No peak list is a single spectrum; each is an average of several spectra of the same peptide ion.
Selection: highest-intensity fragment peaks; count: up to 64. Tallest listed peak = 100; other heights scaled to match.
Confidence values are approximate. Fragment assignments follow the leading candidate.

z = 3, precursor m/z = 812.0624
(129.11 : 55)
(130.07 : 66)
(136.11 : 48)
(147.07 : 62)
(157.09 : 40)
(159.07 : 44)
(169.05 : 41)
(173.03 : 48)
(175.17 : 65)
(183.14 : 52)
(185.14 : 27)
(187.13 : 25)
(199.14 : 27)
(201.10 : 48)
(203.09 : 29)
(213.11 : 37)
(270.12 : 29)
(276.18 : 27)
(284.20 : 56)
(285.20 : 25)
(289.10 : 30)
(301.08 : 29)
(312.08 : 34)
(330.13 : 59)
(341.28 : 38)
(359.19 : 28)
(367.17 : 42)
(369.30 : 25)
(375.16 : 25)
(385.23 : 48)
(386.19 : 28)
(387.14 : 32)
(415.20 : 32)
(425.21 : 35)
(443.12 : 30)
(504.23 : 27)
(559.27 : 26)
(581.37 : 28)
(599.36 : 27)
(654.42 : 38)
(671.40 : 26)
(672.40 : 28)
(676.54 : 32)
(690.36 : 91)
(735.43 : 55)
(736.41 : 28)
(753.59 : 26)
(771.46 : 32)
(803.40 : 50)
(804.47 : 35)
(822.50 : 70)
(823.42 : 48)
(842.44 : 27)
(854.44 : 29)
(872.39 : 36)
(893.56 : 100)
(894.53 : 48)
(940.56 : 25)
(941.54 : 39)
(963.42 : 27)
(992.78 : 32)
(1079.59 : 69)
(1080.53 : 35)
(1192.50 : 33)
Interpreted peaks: y1+ = 147.07 | y2+ = 276.18 | y3+ = 375.16 | y4+ = 504.23 | y6+ = 690.36 | y7+ = 803.40 | y8+ = 963.42 | b2+ = 201.10 | b3+ = 330.13 | b9+ = 940.56 | y1-H2O+ = 129.11 | y6-H2O+ = 672.40 | b2-H2O+ = 183.14 | b3-H2O+ = 312.08 | b4-H2O+ = 425.21 | a2+ = 173.03
Peptide call: LSELLGVEVVMAN(deam)DC(cam)IGEEVEK 0.99
Chemical formula: C103H172N24O39S2 | Calculated monoisotopic mass: 2433.1655 Da

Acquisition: The specimen is from Zea mays. Ions fragmented via HCD. Fragments were measured at unit resolution, so match them within 0.5 m/z.